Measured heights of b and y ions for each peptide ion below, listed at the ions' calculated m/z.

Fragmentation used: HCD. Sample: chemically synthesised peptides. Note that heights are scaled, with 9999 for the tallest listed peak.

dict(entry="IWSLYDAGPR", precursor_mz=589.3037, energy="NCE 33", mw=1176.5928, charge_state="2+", data=[(1064.516, 1119, "y(9)"), (878.437, 9999, "y(8)"), (849.414, 15, "b(7)"), (791.405, 1489, "y(7)"), (678.321, 2059, "y(6)"), (532.762, 71, "y(9)^2"), (515.257, 1144, "y(5)"), (500.287, 20, "b(4)"), (400.230, 2971, "y(4)"), (396.206, 13, "y(7)^2"), (387.203, 563, "b(3)"), (339.664, 49, "y(6)^2"), (329.193, 454, "y(3)"), (300.171, 1896, "b(2)"), (272.172, 2925, "y(2)"), (175.119, 87, "y(1)")])

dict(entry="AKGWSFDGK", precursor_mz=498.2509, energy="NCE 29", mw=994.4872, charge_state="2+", data=[(924.457, 152, "y(8)"), (849.389, 576, "b(8)"), (796.362, 9999, "y(7)"), (792.367, 1084, "b(7)"), (739.341, 1050, "y(6)"), (677.341, 38, "b(6)"), (553.262, 2095, "y(5)"), (530.272, 43, "b(5)"), (466.230, 757, "y(4)"), (462.732, 2231, "y(8)^2"), (443.240, 162, "b(4)"), (425.198, 168, "b(8)^2"), (319.161, 887, "y(3)"), (257.161, 233, "b(3)"), (222.124, 109, "b(4)^2"), (204.134, 3545, "y(2)"), (200.139, 2229, "b(2)"), (147.113, 386, "y(1)")])

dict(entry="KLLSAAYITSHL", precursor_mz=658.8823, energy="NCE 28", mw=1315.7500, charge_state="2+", data=[(1188.662, 1668, "y(11)"), (1075.578, 9999, "y(10)"), (1048.604, 2923, "b(10)"), (962.494, 8058, "y(9)"), (961.572, 1574, "b(9)"), (875.462, 3692, "y(8)"), (860.524, 1670, "b(8)"), (804.425, 3406, "y(7)"), (747.440, 1254, "b(7)"), (733.388, 2687, "y(6)"), (593.335, 4220, "b(11)^2"), (584.377, 1000, "b(6)"), (570.325, 2541, "y(5)"), (513.340, 1943, "b(5)"), (457.241, 4115, "y(4)"), (356.193, 3377, "y(3)"), (355.270, 2759, "b(3)"), (269.161, 6005, "y(2)"), (242.186, 3287, "b(2)")])